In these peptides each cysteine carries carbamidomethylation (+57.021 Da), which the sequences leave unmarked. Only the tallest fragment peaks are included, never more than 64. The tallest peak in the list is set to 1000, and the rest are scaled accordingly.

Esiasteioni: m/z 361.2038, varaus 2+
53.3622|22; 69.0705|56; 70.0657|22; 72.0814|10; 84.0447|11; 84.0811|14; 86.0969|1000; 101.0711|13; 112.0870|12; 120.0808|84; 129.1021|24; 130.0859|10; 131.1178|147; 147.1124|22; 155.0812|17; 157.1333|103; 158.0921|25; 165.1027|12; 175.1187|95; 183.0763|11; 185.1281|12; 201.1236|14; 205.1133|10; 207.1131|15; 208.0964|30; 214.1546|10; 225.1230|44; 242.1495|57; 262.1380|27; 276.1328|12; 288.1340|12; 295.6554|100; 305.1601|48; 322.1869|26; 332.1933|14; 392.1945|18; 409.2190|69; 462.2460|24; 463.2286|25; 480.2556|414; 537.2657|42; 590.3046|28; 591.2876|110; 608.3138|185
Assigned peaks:
y1 +R 175.1187
y2 +F 322.1869
y3 +S 409.2190
y4 +A 480.2556
b3 +AGL 242.1495
y1-NH3 158.0921
y2-NH3 305.1601
y3-NH3 392.1945
y4-H2O 462.2460
y4-NH3 463.2286
a2 101.0711
a3 214.1546
internal LA-CO 157.1333
internal LA 185.1281
imm(L/I) 86.0969
imm(R-NH3) 112.0870
imm(F) 120.0808
Ranked matches: {"AGLASFR": "very likely, 95%"}
Mods: none
Theoretical neutral mass: 720.3919 Da
Precursor mass error: +1.6 ppm
Bond coverage: 4 of 6
Protein match: Obscurin (Obscn, A2AAJ9)
Organism: Mus musculus
Precursor neutral mass: 720.393 Da
Residues whose order the peaks leave open: A1-L3

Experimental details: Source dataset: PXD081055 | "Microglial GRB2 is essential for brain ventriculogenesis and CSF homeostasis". Species sampled: Mus musculus. The sample: material: whole brain; genotype: microglia-specific Grb2 knockout (Cx3cr1-Cre Grb2 fl/fl); health: hydrocephalus. Protein cleavage by trypsin. Mass spectrometer: Q Exactive Plus. Fragmentation method: HCD.